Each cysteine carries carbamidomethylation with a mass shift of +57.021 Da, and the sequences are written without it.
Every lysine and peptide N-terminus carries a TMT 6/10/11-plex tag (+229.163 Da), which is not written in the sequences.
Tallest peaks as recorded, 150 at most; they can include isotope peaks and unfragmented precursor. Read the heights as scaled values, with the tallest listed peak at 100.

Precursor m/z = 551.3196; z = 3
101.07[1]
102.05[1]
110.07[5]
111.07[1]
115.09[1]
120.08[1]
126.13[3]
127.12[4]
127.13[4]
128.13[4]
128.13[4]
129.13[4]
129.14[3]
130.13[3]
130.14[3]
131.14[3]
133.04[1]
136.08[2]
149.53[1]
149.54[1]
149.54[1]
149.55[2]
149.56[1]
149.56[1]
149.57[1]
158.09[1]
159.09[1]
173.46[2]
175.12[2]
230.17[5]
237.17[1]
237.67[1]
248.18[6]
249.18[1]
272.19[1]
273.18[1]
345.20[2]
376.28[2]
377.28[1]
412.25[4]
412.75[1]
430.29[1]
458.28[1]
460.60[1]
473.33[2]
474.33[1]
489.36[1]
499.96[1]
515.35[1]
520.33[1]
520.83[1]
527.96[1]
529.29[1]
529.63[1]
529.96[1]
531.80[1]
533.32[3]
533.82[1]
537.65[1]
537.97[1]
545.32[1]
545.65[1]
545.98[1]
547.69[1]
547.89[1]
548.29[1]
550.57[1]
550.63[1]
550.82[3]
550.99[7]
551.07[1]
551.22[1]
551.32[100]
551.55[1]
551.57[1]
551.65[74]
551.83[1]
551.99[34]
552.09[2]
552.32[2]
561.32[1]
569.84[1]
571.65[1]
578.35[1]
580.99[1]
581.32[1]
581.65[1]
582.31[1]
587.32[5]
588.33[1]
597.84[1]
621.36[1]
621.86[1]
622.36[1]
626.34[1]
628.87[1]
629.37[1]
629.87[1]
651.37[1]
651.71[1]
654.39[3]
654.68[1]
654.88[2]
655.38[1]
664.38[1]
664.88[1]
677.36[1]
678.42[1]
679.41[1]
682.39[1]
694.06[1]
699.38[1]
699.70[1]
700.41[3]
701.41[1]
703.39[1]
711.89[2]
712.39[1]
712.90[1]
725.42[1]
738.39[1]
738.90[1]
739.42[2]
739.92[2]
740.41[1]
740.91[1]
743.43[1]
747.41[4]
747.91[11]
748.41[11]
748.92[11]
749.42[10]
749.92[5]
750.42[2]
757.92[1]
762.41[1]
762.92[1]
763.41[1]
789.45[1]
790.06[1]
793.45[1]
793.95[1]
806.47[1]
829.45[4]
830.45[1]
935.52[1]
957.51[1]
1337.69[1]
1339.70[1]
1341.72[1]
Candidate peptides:
#1 DLELEQYKR (very high, 99%)
Modifications: only the fixed ones
Elemental formula: C68[13C]8H124N16[15N]2O22
Error: +1.4 ppm
Matched intensity: 69%
Cleavages seen: 7 of 8
Species: Homo sapiens
Measured neutral mass: 1650.937 Da
Peaks accounted for:
imm. Q: 101.07
imm. E: 102.05
reporter: 126.13
reporter: 127.12
reporter: 127.13
reporter: 128.13
reporter: 128.13
reporter: 129.13
reporter: 129.14
reporter: 130.13
reporter: 130.14
reporter: 131.14
imm. Y: 136.08
y1-NH3: 158.09
y1: 175.12
tag ion: 230.17
b1: 345.20
y4^2: 412.25
y4^2+i: 412.75
a2: 430.29
b2: 458.28
y2-NH3: 515.35
y6^2: 533.32
y6^2+i: 533.82
parent-H2O^3: 545.32
parent-NH3^3: 545.65
parent-NH3^3+i: 545.98
parent^3: 551.32
parent^3+i: 551.65
parent^3+2i: 551.99
parent^3+3i: 552.32
b3: 587.32
b3+i: 588.33
y7^2: 597.84
y8^2: 654.39
y8^2+i: 654.88
y8^2+2i: 655.38
y3-NH3: 678.42
y3-NH3+i: 679.41
b4: 700.41
b4+i: 701.41
b8^2: 739.42
b8^2+i: 739.92
y4-NH3: 806.47
b5: 829.45
b5+i: 830.45
y5-NH3: 935.52
b6: 957.51

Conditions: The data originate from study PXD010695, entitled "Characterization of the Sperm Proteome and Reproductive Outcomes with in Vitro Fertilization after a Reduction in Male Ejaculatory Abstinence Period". Sample: Homo sapiens. The sample: material: sperm from semen; clinical group: normal. Cleaved with trypsin. The instrument was Orbitrap Fusion, and the fragmentation method was HCD.